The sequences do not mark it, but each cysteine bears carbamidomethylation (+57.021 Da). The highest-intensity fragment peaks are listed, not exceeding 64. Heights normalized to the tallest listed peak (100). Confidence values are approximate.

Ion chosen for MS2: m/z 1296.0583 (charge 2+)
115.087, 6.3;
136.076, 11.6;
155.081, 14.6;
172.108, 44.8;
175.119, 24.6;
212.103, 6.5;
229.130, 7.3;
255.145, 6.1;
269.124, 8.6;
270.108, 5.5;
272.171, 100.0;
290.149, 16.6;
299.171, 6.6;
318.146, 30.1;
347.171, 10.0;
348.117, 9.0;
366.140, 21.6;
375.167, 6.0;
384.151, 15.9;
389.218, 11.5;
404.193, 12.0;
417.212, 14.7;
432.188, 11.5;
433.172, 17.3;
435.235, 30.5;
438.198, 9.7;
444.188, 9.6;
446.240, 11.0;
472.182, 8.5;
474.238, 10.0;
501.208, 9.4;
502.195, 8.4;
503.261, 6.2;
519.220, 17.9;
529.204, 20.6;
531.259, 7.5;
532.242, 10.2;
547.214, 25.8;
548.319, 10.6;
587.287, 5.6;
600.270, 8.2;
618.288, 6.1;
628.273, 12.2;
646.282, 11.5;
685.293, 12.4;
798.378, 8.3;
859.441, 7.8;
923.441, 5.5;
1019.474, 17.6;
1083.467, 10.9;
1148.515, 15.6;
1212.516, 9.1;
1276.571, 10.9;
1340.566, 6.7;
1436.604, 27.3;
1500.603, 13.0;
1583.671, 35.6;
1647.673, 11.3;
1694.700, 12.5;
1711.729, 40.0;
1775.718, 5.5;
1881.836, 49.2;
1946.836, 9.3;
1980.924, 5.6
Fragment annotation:
136.076,Imm-Y
175.119,y1
212.103,int(GGP)
255.145,y2-17
269.124,int(GGPG)
272.171,y2
299.171,int(GIQ)
318.146,int(PGY)
366.140,b5-18
375.167,int(NM(ox)L)
384.151,b5
389.218,int(IQF)
417.212,int(PGYV)
435.235,y3
446.240,int(GIQF)
519.220,a6
529.204,b6-18
547.214,b6
548.319,y4
618.288,a7
628.273,b7-18
646.282,b7
685.293,b8-18
798.378,b9-18
859.441,y7-64
923.441,y7
1019.474,y8-64
1083.467,y8
1148.515,y9-64
1212.516,y9
1276.571,y10-64
1340.566,y10
1436.604,y11-64
1500.603,y11
1583.671,y12-64
1647.673,y12
1711.729,y13-64
1775.718,y13
1881.836,y15-64
Possible sequences:
1. DGGPGYVGIQFCQECNNM(ox)LYPR, almost certain
Modifications: oxidation on M18
Precursor error: -0.7 ppm
Share of listed intensity explained: 72%
Backbone bonds with an ion: 14 of 21
Neutral mass: 2590.102 Da

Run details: The study covers Spodoptera frugiperda and Trichoplusia ni. Sample details: strain: Sf21; material: cells; extract: tryptic peptides, high pH reversed-phase prefractionated; method: MaxQuant Andromeda peak list, HCD FTMS. Digestion of the proteins employed trypsin. Fragment peaks have been charge-reduced to 1+ wherever their charge could be determined.